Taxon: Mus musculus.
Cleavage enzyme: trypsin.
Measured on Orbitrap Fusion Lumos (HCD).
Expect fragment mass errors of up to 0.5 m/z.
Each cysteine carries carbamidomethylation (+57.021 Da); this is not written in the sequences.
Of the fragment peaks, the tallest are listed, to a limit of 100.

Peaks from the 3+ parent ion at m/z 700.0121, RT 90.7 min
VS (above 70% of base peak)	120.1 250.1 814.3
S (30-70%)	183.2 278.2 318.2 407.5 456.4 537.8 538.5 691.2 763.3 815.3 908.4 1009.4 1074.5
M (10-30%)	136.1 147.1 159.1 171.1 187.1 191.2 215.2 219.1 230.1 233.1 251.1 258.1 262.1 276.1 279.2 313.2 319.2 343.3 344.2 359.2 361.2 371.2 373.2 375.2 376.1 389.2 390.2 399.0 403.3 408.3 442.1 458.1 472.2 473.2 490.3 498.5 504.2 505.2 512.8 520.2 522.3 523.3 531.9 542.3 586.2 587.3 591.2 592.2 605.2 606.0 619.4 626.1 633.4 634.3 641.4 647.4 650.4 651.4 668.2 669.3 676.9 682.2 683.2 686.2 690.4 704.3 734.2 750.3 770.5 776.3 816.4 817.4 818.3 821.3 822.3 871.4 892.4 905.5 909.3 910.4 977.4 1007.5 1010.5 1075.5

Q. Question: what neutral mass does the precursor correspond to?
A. In daltons, 2097.014, from (m/z − 1.00728) × 3.

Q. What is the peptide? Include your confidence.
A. GSHM[+15.9949]GTVQPIPCLLSMPTR
Conf.: 99%

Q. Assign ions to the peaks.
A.
b8: 814.3
y9^2+: 537.8
b9^2+: 456.4
b8 isotope: 815.3
b8^2+: 407.5
y9: 1074.5
y6: 704.3
y5: 591.2
y7: 817.4
b7: 686.2
y4: 504.2
y9 isotope: 1075.5
b6: 587.3
y2: 276.1
b10^2+: 512.8
b12^2+: 641.4
y3: 373.2
y8 or y17^2+: 977.4
b4^2+: 215.2
y5 isotope: 592.2